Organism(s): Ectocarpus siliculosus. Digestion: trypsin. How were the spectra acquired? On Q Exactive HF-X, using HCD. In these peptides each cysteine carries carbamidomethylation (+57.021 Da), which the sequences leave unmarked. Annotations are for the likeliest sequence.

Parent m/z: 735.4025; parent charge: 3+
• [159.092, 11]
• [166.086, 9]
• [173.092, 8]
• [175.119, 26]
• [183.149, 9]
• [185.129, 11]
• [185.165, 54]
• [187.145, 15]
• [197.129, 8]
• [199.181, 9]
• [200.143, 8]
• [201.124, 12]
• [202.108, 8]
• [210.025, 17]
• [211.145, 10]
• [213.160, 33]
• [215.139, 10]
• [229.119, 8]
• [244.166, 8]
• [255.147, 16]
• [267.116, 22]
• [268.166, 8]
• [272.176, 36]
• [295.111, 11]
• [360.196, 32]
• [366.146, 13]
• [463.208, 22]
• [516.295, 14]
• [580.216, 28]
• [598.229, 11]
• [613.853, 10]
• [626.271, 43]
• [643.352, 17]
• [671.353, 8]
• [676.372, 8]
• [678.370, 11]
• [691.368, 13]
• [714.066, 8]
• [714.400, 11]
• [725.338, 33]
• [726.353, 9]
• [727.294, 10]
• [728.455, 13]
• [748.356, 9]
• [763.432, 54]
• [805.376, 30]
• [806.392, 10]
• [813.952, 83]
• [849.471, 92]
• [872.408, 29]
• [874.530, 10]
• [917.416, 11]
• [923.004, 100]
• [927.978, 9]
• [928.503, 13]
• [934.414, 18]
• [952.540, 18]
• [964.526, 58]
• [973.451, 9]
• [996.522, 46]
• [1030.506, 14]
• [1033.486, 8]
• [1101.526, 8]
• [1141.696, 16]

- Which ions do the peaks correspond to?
  175.119 y1 +R, 272.176 y2 +P, 516.295 y4 +PF, 728.455 y6 +VI, 613.853 y10++, 678.370 y11++ +E, 763.432 y13++ +GI, 813.952 y14++ +T, 923.004 y16++ +FA, 996.522 y17++ +M[Oxidation], 213.160 b2 +LV, 360.196 b3 +M[Oxidation], 255.147 y2-NH3, 964.526 y17-CH4SO++, 185.165 a2, 714.066 parent-CH4SO+++, 173.092 internal-AT, 183.149 internal-IP-CO, 211.145 internal-IP, 267.116 internal-M[Oxidation]F-CO, 295.111 internal-M[Oxidation]F, 366.146 internal-M[Oxidation]FA, 714.400 parent-CH4SO+++ isotope

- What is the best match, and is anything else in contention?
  {"LVM[Oxidation]FATGIENIRDVIPFPR": "high"}

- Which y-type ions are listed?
  y1, y2, y4, y6, y10, y11, y13, y14, y16 and y17.

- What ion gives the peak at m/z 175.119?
  That's y1 at m/z 175.119, in other words the last residue (R), charge 1+.